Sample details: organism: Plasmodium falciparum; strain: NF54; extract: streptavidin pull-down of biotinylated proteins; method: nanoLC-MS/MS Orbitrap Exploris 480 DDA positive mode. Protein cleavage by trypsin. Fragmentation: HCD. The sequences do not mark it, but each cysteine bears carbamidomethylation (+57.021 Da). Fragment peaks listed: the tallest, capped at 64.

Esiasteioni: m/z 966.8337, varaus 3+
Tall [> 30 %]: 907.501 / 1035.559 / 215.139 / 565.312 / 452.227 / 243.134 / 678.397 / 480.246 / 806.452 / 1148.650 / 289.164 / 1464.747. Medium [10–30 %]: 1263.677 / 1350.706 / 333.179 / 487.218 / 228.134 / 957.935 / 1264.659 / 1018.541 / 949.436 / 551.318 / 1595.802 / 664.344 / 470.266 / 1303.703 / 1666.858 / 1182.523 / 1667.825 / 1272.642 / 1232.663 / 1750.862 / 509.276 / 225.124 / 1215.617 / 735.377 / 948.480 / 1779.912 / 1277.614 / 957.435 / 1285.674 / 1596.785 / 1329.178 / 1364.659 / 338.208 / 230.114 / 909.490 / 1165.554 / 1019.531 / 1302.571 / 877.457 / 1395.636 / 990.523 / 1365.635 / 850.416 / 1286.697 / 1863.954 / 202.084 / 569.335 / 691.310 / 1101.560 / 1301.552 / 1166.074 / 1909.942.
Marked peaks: y(2) at 289.164 | y(3) at 452.227 | y(4) at 565.312 | y(5) at 678.397 | y(6) at 806.452 | y(7) at 907.501 | y(8) at 1035.559 | y(9) at 1148.650 | y(10) at 1263.677 | y(11) at 1350.706 | y(12) at 1464.747 | y(13) at 1595.802 | y(15) at 1779.912 | b(2) at 243.134 | b(4) at 470.266 | b(5) at 569.335 | b(11) at 1232.663 | b(12) at 1303.703 | b(16) at 1750.862 | b(17) at 1863.954 | y(8)-NH3 at 1018.541 | y(8)-H2O^2 at 509.276 | b(2)-H2O at 225.124 | b(3)-H2O at 338.208 | b(5)-H2O at 551.318 | b(10)-H2O at 1101.560 | b(12)-NH3 at 1286.697 | a(2) at 215.139 | int NS at 202.084 | int LN at 228.134 | int QT at 230.114
Top hit: ELLNVANVHELAMNSDIQTQILYNR
Conf.: firm
Chemical formula: C125H204N36O41S
Precursor error: +3.0 ppm
Matched intensity: 66%
Backbone bonds with an ion: 17 of 24
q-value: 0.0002
Stretches of unproven order: E1-L2, L3-N4, A6-E10, N24-R25